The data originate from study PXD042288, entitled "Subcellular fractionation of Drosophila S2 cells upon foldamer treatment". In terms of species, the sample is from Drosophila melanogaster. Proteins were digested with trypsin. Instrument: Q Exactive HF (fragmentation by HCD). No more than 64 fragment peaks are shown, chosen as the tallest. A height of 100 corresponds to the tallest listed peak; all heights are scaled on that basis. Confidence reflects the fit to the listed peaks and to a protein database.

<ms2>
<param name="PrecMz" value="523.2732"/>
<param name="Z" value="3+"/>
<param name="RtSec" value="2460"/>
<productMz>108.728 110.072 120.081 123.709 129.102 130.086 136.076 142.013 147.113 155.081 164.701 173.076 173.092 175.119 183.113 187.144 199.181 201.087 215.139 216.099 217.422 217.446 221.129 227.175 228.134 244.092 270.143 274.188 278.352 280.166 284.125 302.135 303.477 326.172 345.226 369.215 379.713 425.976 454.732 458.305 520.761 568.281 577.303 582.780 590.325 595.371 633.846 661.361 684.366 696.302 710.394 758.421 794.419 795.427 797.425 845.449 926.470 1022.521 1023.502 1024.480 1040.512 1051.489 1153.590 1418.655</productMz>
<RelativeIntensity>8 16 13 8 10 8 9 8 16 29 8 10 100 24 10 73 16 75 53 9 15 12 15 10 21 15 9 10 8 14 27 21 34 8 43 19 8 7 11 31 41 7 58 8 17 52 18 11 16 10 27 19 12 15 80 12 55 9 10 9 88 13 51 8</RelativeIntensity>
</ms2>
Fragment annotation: 110.072 imm(H) | 173.092 a_2+ | 175.119 y_1+ | 187.144 int. TL-CO | 199.181 int. LL-CO | 201.087 b_2+ | 215.139 int. TL | 216.099 int. NE-CO | 227.175 int. LL | 228.134 int. LN | 244.092 int. NE | 274.188 y_2+ | 284.125 b_3-H2O+ | 302.135 b_3+ | 345.226 y_3+ | 454.732 y_8-H2O++ | 458.305 y_4+ | 520.761 y_9++ | 577.303 y_10++ | 595.371 y_5+ | 633.846 y_11++ | 684.366 y_12++ | 710.394 y_6+ | 797.425 y_7+ | 926.470 y_8+ | 1040.512 y_9+ | 1153.590 y_10+
Peptide call: AETLLNESDHIAVR
Confidence: secure
Modifications: none; Formula: C66H110N20O24; Calculated mass: 1566.8002 Da; Share of listed intensity explained: 70%; Cleavages seen: 12 of 13; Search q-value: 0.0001; Protein: dynamin GTPase (Drp1, Q8IHG0); Taxon: Drosophila melanogaster